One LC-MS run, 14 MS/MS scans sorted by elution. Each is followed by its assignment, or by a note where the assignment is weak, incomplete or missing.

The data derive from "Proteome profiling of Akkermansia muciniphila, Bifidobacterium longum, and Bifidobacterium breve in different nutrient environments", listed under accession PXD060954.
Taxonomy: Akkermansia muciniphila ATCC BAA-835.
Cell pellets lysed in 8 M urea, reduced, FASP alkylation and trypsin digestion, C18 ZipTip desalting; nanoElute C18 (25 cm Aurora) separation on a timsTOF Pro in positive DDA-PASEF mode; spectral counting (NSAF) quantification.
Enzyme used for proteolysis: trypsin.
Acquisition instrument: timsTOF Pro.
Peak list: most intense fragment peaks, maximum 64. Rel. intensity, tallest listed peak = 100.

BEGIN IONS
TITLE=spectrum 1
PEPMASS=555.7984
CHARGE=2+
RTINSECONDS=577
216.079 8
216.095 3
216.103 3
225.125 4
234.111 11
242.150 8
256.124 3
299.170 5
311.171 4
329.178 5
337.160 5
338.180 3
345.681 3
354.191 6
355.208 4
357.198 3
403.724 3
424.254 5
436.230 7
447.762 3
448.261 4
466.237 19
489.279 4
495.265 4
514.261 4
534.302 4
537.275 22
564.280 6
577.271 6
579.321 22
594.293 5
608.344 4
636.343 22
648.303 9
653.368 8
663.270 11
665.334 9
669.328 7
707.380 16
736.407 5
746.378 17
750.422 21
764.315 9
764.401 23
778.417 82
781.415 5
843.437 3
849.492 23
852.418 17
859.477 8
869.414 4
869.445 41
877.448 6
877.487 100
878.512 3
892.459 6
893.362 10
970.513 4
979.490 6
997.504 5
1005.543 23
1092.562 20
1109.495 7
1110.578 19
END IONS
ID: LQSIHQAVQS (confidence 99%)
What each peak is:
216.095,y2-H2O
225.125,b2-NH3
234.111,y2
242.150,b2
299.170,internal-QAV
311.171,b3-H2O
329.178,b3
337.160,internal-HQA
338.180,internal-SIH
345.681,b6-NH3 2+
354.191,b6 2+
424.254,b4-H2O
436.230,internal-HQAV
466.237,internal-QSIH
514.261,y5-H2O
579.321,b5
669.328,y6
707.380,b6
750.422,a7
764.401,y7-H2O
778.417,b7
849.492,a8
852.418,y8-NH3
859.477,b8-H2O
869.445,y8
877.487,b8
979.490,y9-H2O
997.504,y9
1005.543,b9
1110.578,prec

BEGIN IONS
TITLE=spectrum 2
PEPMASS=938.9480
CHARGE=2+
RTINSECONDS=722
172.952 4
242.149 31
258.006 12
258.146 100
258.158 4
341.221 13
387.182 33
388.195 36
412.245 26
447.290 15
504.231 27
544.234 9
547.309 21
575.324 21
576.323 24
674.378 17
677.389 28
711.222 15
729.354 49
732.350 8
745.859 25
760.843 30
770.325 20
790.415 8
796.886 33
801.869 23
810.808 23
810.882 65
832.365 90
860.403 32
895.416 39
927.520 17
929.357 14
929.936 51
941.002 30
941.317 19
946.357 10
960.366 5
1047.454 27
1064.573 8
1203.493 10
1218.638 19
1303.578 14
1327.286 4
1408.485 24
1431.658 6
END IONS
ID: VIQAYVDKENGGSEEPAA (confidence 90%)
What each peak is:
258.146,y3
341.221,b3
387.182,y4
575.324,b5
674.378,b6
745.859,b14 2+
801.869,b15-NH3 2+
929.936,prec-H2O 2+
1203.493,y12

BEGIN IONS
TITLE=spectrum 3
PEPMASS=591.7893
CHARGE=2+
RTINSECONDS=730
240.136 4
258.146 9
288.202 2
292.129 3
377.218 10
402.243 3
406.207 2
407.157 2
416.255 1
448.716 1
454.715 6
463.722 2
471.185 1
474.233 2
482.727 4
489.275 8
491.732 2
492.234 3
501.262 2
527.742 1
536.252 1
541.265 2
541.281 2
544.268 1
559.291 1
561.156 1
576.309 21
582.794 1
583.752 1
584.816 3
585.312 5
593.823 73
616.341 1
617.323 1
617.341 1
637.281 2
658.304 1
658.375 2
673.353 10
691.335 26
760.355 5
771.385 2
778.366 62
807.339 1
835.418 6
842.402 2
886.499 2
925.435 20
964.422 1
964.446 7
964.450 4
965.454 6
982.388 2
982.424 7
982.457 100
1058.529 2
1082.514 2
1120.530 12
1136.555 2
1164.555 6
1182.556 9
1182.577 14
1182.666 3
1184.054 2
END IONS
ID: TVGFSDSSNIR (confidence 99%)
What each peak is:
240.136,b3-H2O
258.146,b3
288.202,y2
292.129,internal-GFS
402.243,y3
407.157,internal-GFSD
474.233,b5-H2O
482.727,y9-H2O 2+
489.275,y4
491.732,y9 2+
541.265,y10 2+
576.309,y5
691.335,y6
760.355,y7-H2O
778.366,y7
925.435,y8
964.450,y9-H2O
982.457,y9
1182.577,prec

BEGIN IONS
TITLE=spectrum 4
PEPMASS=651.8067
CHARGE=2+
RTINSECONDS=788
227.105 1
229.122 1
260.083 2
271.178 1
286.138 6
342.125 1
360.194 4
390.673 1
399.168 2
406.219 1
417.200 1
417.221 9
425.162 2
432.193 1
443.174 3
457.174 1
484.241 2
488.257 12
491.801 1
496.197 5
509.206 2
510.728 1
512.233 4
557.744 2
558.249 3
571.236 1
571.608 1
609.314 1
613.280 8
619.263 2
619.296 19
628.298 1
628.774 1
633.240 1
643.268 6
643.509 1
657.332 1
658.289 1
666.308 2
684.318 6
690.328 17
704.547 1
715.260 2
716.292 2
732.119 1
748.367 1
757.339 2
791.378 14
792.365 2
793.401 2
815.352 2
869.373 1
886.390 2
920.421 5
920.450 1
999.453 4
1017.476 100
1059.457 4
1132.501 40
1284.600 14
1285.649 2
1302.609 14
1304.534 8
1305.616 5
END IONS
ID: GIDPETAMAGANR (confidence 99%)
What each peak is:
286.138,b3
360.194,y3
417.221,y4
443.174,internal-DPET
484.241,a5
488.257,y5
512.233,b5
557.744,y11-H2O 2+
558.249,y11-H2O 2+ M+1
613.280,b6
619.296,y6
666.308,b7-H2O
684.318,b7
690.328,y7
791.378,y8
815.352,b8
886.390,b9
920.421,y9
999.453,y10-H2O
1017.476,y10
1132.501,y11
1302.609,prec

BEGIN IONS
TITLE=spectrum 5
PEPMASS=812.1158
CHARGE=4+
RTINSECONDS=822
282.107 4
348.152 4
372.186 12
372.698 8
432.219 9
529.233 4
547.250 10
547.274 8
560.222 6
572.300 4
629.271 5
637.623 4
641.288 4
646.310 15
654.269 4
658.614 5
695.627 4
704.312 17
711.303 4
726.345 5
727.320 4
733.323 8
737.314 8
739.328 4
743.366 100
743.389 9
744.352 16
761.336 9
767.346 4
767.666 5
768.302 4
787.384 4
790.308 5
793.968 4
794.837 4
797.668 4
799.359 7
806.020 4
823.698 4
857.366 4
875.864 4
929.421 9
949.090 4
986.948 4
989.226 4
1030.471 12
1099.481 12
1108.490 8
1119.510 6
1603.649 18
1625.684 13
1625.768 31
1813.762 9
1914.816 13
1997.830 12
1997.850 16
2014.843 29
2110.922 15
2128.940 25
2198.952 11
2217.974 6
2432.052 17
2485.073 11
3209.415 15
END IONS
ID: TTYEGGLHC(+57.02)SMVHEPSGATLSTDAPVDNNGK (confidence 90%)
What each peak is:
348.152,b3-H2O
372.186,y7 2+
432.219,y4
529.233,y5-H2O
547.250,y5
646.310,y6
726.345,y7-NH3
737.314,b13 2+
739.328,b21 3+
743.366,y7
929.421,y9
1030.471,y10
1108.490,b21 2+
1625.768,y17-H2O
1914.816,b18
1997.850,b19-H2O
2110.922,b20-H2O
2128.940,b20
2432.052,b23
2485.073,b24-H2O

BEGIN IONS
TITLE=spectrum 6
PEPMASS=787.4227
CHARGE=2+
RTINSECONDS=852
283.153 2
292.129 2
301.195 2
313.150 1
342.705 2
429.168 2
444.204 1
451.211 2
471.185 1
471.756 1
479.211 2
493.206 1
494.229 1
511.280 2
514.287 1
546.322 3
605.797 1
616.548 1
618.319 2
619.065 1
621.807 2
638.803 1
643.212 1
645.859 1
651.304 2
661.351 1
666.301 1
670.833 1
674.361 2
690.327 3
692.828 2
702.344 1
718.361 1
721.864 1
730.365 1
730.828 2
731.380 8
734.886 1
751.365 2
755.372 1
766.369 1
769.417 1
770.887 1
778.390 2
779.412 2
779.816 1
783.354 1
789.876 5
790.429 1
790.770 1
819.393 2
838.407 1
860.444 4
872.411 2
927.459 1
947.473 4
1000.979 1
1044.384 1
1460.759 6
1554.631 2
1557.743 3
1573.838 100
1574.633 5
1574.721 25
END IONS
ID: IPTTTLSQADSGVGVK (confidence 90%)
What each peak is:
514.287,b5
546.322,y6
661.351,y7
860.444,y9
947.473,y10
1460.759,y15
1573.838,prec

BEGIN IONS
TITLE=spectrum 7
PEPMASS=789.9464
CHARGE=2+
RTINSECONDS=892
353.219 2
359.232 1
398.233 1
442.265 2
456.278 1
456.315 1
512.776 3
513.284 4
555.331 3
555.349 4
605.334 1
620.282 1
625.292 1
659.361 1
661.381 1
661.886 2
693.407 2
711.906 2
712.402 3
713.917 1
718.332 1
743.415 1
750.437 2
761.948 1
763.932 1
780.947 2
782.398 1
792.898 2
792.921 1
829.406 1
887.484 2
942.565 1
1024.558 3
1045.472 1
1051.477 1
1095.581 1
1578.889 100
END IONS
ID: GVTIIAHGSSTPVAIR (confidence 90%)
What each peak is:
353.219,b4-H2O
512.776,b11 2+
555.349,b6
661.381,y13 2+
661.886,y13 2+ M+1
711.906,y14 2+
712.402,y14 2+ M+1
780.947,prec-H2O 2+
887.484,y9
1024.558,b11
1095.581,y11
1578.889,prec

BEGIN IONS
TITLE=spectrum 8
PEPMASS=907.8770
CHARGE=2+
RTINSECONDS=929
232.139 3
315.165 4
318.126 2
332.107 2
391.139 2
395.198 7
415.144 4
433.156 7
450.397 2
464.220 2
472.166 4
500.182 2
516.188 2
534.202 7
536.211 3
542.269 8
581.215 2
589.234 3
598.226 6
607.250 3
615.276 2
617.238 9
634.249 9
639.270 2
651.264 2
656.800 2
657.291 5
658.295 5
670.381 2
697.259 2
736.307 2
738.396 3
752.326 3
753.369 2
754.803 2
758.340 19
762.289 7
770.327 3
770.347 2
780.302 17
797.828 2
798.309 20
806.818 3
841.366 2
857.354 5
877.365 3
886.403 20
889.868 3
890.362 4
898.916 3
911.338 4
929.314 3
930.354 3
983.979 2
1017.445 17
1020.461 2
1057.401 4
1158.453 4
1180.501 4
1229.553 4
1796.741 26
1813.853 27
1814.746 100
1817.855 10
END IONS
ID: TTDDTTYMQTDFYGR (confidence 99%)
What each peak is:
232.139,y2
318.126,b3
332.107,internal-TDD
395.198,y3
415.144,b4-H2O
433.156,b4
516.188,b5-H2O
534.202,b5
542.269,y4
617.238,b6-H2O
657.291,y5
758.340,y6
780.302,b7-H2O
797.828,y13-H2O 2+
798.309,b7
806.818,y13 2+
857.354,y14 2+
886.403,y7
911.338,b8-H2O
1017.445,y8
1057.401,b9
1158.453,b10
1180.501,y9
1814.746,prec

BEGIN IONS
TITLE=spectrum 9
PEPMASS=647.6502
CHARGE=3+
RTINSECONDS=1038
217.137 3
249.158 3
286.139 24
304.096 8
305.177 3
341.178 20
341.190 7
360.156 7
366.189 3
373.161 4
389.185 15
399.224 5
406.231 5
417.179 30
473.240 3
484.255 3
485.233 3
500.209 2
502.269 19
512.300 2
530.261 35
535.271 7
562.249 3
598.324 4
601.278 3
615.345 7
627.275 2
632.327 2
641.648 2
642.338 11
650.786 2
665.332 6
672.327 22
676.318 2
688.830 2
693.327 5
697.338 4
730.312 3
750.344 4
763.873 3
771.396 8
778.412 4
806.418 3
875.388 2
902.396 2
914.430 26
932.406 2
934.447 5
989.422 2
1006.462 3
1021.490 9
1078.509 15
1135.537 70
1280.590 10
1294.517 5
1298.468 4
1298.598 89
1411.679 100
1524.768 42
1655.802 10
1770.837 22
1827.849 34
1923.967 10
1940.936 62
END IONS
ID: IGDMILYGGSYVHETASK (confidence 99%)
What each peak is:
286.139,b3
304.096,internal-GDM
305.177,y3
360.156,internal-DMI
389.185,a4
406.231,y4
417.179,b4
473.240,internal-DMIL
502.269,a5
530.261,b5
535.271,y5
641.648,prec-H2O 3+
672.327,y6
697.338,y13-H2O 2+
771.396,y7
778.412,a7
806.418,b7
914.430,y17 2+
934.447,y8
1021.490,y9
1078.509,y10
1135.537,y11
1280.590,y12-H2O
1298.598,y12
1411.679,y13
1524.768,y14
1655.802,y15
1770.837,y16
1827.849,y17
1940.936,prec

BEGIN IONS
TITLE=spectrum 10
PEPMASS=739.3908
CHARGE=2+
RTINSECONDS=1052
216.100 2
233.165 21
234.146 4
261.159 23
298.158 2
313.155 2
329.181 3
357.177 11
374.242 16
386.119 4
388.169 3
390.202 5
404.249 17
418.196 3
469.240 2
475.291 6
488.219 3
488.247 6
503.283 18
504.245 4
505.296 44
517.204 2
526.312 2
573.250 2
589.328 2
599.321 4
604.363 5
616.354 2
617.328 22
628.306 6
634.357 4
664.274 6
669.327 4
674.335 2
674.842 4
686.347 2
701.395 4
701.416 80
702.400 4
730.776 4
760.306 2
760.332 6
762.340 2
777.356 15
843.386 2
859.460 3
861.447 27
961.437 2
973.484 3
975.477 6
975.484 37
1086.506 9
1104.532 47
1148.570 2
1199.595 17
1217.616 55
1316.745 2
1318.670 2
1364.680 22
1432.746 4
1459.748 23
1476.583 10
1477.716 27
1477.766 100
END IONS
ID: LFIENC(+57.02)PVTGISK (confidence 99%)
What each peak is:
233.165,a2
234.146,y2
261.159,b2
357.177,internal-IEN
374.242,b3
390.202,internal-FIE
404.249,y4
475.291,a4
488.247,y9 2+
503.283,b4
504.245,internal-FIEN
505.296,y5
517.204,internal-IENC(+57.02)
589.328,a5
599.321,b5-H2O
604.363,y6
617.328,b5
674.335,y12-NH3 2+
701.416,y7
760.332,b6-NH3
777.356,b6
861.447,y8
973.484,b8
975.484,y9
1104.532,y10
1199.595,y11-H2O
1217.616,y11
1364.680,y12
1477.766,prec

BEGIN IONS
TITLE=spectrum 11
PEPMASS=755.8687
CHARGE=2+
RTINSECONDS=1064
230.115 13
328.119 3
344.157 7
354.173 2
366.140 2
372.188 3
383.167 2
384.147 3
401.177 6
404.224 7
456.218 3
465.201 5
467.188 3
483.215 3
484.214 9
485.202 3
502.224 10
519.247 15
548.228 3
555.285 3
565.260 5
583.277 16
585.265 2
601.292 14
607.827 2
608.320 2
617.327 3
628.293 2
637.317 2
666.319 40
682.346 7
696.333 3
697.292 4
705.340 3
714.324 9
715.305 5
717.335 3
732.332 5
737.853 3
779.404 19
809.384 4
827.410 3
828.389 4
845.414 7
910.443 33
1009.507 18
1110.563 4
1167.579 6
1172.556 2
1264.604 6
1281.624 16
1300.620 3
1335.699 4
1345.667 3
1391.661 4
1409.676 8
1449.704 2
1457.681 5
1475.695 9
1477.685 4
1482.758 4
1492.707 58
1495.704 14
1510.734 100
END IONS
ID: TQNGTVMIFDTAGR (confidence 99%)
What each peak is:
230.115,b2
344.157,b3
372.188,internal-NGTV
383.167,b4-H2O
384.147,b4-NH3
401.177,b4
404.224,y4
484.214,b5-H2O
485.202,b5-NH3
502.224,b5
519.247,y5
583.277,b6-H2O
601.292,b6
666.319,y6
696.333,y13-H2O 2+
705.340,y13 2+
714.324,b7-H2O
715.305,b7-NH3
732.332,b7
779.404,y7
827.410,b8-H2O
828.389,b8-NH3
845.414,b8
910.443,y8
1009.507,y9
1110.563,y10
1167.579,y11
1264.604,y12-NH3
1281.624,y12
1391.661,y13-H2O
1409.676,y13
1510.734,prec

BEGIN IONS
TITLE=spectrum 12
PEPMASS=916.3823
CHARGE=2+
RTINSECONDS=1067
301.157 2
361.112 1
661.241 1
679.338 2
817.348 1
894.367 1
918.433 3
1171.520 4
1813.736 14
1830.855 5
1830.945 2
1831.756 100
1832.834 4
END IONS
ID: EAC(+57.02)YHDTFEEDFLR (confidence 60%); or another sequence or form (confidence 40%)
What each peak is:
361.112,b3
661.241,b5
679.338,y5
1171.520,y9
1831.756,prec

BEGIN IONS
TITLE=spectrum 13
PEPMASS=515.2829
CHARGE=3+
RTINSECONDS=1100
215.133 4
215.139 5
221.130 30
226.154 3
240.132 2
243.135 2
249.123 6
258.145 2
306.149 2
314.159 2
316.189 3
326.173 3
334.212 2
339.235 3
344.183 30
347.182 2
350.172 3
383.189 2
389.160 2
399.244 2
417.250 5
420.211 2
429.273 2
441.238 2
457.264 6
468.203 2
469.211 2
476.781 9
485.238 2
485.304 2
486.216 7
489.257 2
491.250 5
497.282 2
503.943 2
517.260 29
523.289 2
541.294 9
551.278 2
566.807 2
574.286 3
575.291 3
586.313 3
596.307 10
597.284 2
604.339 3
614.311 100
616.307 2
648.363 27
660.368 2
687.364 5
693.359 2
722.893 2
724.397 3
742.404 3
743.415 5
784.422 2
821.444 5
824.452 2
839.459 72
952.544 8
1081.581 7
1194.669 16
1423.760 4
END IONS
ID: TFTLELPKPPSGEK (confidence 99%)
What each peak is:
215.139,internal-TL
221.130,a2
226.154,internal-PK
243.135,internal-LE
249.123,b2
258.145,y2-H2O
326.173,internal-TLE-H2O
339.235,internal-LPK
344.183,internal-TLE
350.172,b3
420.211,y4
457.264,b8-NH3 2+
476.781,y9 2+
491.250,internal-FTLE
517.260,y5
541.294,y10 2+
574.286,b5-H2O
596.307,y6-H2O
597.284,y6-NH3
614.311,y6
648.363,y12 2+
687.364,b6-H2O
724.397,y7-H2O
742.404,y7
784.422,b7-H2O
821.444,y8-H2O
839.459,y8
952.544,y9
1081.581,y10
1194.669,y11

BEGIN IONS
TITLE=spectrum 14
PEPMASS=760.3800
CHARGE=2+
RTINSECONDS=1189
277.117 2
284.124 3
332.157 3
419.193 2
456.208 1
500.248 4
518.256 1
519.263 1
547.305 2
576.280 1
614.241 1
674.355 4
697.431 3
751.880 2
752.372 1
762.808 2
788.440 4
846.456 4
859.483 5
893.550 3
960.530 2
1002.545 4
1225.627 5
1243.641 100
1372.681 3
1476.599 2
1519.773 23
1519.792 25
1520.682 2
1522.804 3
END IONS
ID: FEPGETALQC(+57.02)VLR (confidence 99%)
What each peak is:
277.117,b2
284.124,internal-EPG
456.208,internal-PGETA
547.305,y4
751.880,prec-NH3 2+
788.440,y6
859.483,y7
960.530,y8
1225.627,y11-H2O
1243.641,y11
1372.681,y12